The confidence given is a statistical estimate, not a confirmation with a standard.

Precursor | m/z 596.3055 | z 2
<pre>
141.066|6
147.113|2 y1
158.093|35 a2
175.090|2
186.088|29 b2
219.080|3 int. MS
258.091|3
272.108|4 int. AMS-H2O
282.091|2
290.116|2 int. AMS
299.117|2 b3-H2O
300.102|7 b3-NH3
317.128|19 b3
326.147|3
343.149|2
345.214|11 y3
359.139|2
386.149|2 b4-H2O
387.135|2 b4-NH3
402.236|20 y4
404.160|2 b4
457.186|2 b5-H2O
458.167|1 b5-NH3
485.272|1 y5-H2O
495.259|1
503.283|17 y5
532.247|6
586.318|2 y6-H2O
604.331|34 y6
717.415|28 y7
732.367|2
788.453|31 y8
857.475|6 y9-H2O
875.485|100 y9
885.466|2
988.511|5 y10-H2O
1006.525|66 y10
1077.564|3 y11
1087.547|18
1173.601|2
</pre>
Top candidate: NAMSAITTGPTK
Conf.: 0.99
Calculated monoisotopic mass: 1190.5965 Da
Error: -0.1 ppm
Explained intensity: 89%
Cleavages seen: 10 of 11
Source protein: THO complex subunit 4 isoform X1 (LOC113499040, A0A7E5W3G4)
Location: 100-111
Species: Trichoplusia ni
Precursor neutral mass: 1190.596 Da
Residues whose order the peaks leave open: P10-T11

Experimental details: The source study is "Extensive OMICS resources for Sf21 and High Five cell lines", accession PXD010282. Species listed for the study: Spodoptera frugiperda and Trichoplusia ni. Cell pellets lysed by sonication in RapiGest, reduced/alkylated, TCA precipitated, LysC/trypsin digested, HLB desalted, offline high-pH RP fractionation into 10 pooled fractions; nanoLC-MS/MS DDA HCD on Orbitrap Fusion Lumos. Sample conditions: strain: High Five; material: cells; extract: tryptic peptides, high pH reversed-phase prefractionated; method: MaxQuant Andromeda peak list, HCD FTMS. Peptides were produced with trypsin as the protease. These are deconvoluted peaks, so an ion of higher charge, the precursor included, can appear at its 1+ m/z.